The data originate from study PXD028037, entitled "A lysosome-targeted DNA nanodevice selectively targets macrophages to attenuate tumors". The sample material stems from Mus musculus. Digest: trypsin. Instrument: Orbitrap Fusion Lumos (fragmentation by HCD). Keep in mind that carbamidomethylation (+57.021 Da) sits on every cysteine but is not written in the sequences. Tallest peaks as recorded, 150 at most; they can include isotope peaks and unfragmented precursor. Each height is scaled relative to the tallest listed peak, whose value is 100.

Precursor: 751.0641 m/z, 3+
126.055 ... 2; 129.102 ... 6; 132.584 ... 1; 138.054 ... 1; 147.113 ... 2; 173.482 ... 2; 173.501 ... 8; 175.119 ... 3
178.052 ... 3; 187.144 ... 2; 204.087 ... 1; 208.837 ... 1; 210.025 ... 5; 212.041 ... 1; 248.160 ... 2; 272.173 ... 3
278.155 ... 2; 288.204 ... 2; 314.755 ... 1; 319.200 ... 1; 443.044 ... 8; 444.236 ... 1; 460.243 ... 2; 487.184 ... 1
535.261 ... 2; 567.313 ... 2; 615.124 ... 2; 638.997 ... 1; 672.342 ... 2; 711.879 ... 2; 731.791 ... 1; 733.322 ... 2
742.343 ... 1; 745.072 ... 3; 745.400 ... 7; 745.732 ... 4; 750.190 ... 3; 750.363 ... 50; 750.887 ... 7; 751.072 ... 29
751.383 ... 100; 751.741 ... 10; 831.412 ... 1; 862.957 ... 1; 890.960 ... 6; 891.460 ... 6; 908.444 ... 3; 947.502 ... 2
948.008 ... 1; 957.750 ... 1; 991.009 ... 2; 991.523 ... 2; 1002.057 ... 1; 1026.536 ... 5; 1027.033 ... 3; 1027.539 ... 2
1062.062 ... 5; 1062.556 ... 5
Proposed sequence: KAASLGSSQPSRPHVGEAATATK [90%]
Calculated mass: 2250.1717 Da; Precursor error: -0.5 ppm; Cleavages seen: 8 of 22; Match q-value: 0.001; Protein: Calpastatin (Cast, P51125); Species: Mus musculus; Precursor neutral mass: 2250.170 Da
Fragment annotation:
m/z 147.113: y1
m/z 248.160: y2
m/z 319.200: y3
m/z 890.960: y18++
m/z 947.502: y19++
m/z 991.009: y20++
m/z 1026.536: y21++
m/z 1062.062: y22++
m/z 129.102: y1-H2O
m/z 745.072: p-H2O+++
m/z 745.400: p-NH3+++
m/z 751.072: p+++
m/z 745.732: p-NH3+++ M+1
m/z 891.460: y18++ M+1
m/z 948.008: y19++ M+1
m/z 1027.033: y21++ M+1
m/z 1027.539: y21++ M+2
m/z 1062.556: y22++ M+1